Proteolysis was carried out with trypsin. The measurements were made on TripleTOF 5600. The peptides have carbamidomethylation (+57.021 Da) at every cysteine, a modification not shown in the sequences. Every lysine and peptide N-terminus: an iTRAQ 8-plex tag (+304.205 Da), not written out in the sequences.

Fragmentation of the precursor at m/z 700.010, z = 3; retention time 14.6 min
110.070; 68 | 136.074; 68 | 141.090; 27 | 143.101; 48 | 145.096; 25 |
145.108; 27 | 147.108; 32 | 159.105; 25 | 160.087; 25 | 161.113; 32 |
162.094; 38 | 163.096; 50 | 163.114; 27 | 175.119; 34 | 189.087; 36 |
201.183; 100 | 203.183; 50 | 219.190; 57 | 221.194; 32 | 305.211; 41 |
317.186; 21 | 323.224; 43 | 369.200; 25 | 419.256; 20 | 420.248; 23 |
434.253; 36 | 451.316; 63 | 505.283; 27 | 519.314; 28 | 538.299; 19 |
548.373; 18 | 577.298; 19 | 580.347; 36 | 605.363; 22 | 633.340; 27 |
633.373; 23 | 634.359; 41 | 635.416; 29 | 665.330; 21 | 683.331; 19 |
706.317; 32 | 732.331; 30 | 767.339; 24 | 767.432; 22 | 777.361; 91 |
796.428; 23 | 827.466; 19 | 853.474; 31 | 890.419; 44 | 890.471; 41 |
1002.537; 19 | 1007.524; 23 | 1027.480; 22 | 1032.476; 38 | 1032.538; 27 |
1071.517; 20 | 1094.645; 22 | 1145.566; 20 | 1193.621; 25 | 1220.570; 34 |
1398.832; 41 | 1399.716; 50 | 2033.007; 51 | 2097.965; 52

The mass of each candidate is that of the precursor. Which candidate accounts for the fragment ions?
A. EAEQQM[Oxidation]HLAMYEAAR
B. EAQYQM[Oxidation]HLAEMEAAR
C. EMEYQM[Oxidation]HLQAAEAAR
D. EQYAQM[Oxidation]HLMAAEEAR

Answer: B

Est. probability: 99%
Explained peaks: 777.361 -> y7, 136.074 -> imm. Y, 110.070 -> imm. H, 305.211 -> tag ion, 434.253 -> b1, 175.119 -> y1, 706.317 -> y6, 633.340 -> b3, 505.283 -> b2, 796.428 -> b4, 605.363 -> a3, 1027.480 -> y9, 1071.517 -> b6